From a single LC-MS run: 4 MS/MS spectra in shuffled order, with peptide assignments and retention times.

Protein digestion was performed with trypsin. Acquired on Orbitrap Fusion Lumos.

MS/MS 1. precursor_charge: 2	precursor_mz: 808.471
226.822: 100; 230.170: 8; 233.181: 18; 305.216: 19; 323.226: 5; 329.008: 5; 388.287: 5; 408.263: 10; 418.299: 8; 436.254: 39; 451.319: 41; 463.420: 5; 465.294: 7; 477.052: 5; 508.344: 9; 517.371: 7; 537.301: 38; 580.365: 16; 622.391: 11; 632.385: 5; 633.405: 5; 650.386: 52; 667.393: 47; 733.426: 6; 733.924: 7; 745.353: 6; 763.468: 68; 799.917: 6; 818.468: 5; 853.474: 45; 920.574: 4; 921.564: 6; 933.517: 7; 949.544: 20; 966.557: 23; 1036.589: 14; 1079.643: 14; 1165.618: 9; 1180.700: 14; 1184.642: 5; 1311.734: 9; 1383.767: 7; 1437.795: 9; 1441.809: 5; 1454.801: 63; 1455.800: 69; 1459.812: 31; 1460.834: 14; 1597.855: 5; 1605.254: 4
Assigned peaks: y1+ +K(tmtpro) = 451.32 | y2+ +E = 580.37 | y3+ +S = 667.39 | y4+ +W = 853.47 | y5+ +L = 966.56 | y6+ +I = 1079.64 | y7+ +T = 1180.70 | b1+ +(tmtpro)-M = 436.25 | b2+ +T = 537.30 | b3+ +I = 650.39 | b4+ +L = 763.47 | b5+ +W = 949.54 | b6+ +S = 1036.59 | b7+ +E = 1165.62 | a1+ = 408.26 | a3+ = 622.39 | intact tag = 305.22
Peptide: (tmtpro)-MTILWSEK(tmtpro) 99%
RT: 81.7 min

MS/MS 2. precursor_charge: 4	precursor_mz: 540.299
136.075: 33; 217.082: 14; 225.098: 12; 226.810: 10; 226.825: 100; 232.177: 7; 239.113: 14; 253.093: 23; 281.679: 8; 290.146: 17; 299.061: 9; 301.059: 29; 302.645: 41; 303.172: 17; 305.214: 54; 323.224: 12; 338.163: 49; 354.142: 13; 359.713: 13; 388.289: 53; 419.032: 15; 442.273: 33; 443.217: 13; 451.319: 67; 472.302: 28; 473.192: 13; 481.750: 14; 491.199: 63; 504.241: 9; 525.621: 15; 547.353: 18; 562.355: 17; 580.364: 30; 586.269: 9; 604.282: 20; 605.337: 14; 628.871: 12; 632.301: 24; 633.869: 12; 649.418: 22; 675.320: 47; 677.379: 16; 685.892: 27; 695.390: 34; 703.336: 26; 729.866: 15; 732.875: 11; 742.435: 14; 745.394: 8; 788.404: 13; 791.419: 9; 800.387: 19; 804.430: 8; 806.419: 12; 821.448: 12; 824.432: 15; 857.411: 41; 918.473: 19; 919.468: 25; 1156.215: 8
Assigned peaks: y1+ +K(tmtpro) = 451.32 | y2+ +E = 580.36 | y3+ +D = 695.39 | y4+ +E = 824.43 | y5++ +K(tmtpro) = 628.87 | y6++ +N = 685.89 | y7++ +L = 742.44 | b2+ +DH = 253.09 | b3+ +T = 354.14 | b4+ +H = 491.20 | b5+ +L = 604.28 | b5++ = 302.65 | b6+ +A = 675.32 | b6++ = 338.16 | b7+ +L = 788.40 | y2-H2O+ = 562.36 | y2-H2O++ = 281.68 | y3-H2O+ = 677.38 | y4-H2O+ = 806.42 | b4-H2O+ = 473.19 | b5-H2O+ = 586.27 | b8-NH3++ = 443.22 | a2+ = 225.10 | int(HT) = 239.11 | int(NK(tmtpro)) = 547.35 | int(NK(tmtpro)ED) = 791.42 | intact tag = 305.21
Peptide: DHTHLALNK(tmtpro)EDEK(tmtpro) 99%
RT: 40.5 min

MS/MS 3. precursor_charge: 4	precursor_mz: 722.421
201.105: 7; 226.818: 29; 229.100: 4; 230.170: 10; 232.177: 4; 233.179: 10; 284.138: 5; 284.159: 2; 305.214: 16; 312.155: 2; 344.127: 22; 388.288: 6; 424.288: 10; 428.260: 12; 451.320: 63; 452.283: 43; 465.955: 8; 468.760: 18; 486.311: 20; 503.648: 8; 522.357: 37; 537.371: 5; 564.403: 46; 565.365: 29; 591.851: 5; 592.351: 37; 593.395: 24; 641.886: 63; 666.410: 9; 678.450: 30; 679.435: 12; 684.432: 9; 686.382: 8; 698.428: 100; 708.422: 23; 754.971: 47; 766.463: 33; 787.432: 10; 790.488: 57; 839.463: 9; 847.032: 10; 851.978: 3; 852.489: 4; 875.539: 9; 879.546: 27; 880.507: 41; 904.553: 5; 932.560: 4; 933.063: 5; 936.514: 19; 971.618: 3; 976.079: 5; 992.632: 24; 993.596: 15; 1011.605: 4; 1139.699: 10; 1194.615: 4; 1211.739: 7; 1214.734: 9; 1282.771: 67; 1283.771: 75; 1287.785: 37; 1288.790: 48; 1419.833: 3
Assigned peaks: y1+ +K(tmtpro) = 451.32 | y2+ +A = 522.36 | y3+ +A = 593.40 | y4+ +D = 708.42 | y5+ +M = 839.46 | y6+ +P = 936.51 | y6++ = 468.76 | y10+ = 1194.62 | y15++ = 852.49 | b3+ +(tmtpro)-SFK(tmtpro) = 971.62 | b3++ = 486.31 | b5++ +PD = 592.35 | b6+ +V = 1282.77 | b6++ = 641.89 | b7++ +I = 698.43 | b8++ +I = 754.97 | b9++ +A = 790.49 | b10++ +L = 847.03 | b11++ +G = 875.54 | b13++ +GG = 932.56 | b14++ +S = 976.08 | int(PM-CO) = 201.11 | int(PM) = 229.10 | int(PDV) = 312.16 | int(PMD) = 344.13 | intact tag = 305.21 | b13++ isotope = 933.06 | b6+ isotope = 1283.77
Peptide: (tmtpro)-SFK(tmtpro)PDVIIALGGGSPMDAAK(tmtpro) 99%
RT: 84.5 min

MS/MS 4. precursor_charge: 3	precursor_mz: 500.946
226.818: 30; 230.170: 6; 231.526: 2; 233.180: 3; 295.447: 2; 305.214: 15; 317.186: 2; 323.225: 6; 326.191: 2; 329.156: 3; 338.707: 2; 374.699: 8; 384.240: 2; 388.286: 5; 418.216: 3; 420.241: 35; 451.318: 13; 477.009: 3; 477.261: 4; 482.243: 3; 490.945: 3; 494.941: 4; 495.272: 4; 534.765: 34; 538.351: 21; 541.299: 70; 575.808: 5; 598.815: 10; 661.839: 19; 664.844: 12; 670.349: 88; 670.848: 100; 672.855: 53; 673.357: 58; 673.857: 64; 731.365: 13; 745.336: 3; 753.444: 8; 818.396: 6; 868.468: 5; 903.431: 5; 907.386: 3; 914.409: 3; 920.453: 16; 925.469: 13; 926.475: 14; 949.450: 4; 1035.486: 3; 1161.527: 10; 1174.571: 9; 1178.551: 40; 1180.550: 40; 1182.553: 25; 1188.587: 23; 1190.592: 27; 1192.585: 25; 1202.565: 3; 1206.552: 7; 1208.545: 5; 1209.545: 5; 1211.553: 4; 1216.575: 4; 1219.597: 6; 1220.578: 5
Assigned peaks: y1+ +K(tmtpro) = 451.32 | y2+ +S = 538.35 | y4+ +SQ = 753.44 | y5+ +D = 868.47 | y7++ +GR = 541.30 | b1+ +(tmtpro)-N(deam) = 420.24 | b2+ +G = 477.26 | b3++ +R = 317.19 | b4++ +D = 374.70 | b5++ +S = 418.22 | b6++ +Q = 482.24 | b4-NH3+ = 731.37 | b5-NH3+ = 818.40 | p-H2O+++ = 494.94 | p-NH3+++ = 495.27 | intact tag = 305.21
Peptide: (tmtpro)-N(deam)GRDSQSK(tmtpro) 99%
RT: 24.9 min